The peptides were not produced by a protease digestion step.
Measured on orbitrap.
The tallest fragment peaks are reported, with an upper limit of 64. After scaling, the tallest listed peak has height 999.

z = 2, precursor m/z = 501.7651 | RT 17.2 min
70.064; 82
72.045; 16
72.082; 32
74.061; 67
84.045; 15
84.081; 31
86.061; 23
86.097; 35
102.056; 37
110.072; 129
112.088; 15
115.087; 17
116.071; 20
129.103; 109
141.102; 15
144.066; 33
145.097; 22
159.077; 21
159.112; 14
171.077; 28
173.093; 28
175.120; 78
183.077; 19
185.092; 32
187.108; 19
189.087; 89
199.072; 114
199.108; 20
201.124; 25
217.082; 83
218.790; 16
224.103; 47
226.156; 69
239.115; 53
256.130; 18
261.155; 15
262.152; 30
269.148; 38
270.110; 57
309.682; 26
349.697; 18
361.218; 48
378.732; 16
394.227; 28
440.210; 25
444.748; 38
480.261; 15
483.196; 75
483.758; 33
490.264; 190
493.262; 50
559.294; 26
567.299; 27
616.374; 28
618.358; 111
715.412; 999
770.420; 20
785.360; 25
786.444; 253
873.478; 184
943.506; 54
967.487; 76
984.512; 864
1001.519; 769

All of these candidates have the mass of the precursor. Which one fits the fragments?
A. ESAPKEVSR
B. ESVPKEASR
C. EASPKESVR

ESAPKEVSR, labeled A.

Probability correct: 99%
Labelled peaks: immonium P 70.064 | immonium V 72.082 | immonium E-H2O 84.045 | immonium K-NH3 84.081 | a1 102.056 | immonium R-NH3 112.088 | int. SA 159.077 | int. VS-CO 159.112 | y1 175.120 | int. VS 187.108 | a2 189.087 | b2-H2O 199.072 | b2 217.082 | int. PK 226.156 | int. SAP 256.130 | y2 262.152 | b3-H2O 270.110 | y5(2+) 309.682 | y6-NH3(2+) 349.697 | y3 361.218 | y4 490.264 | y5 618.358 | y6 715.412 | y7 786.444 | y8 873.478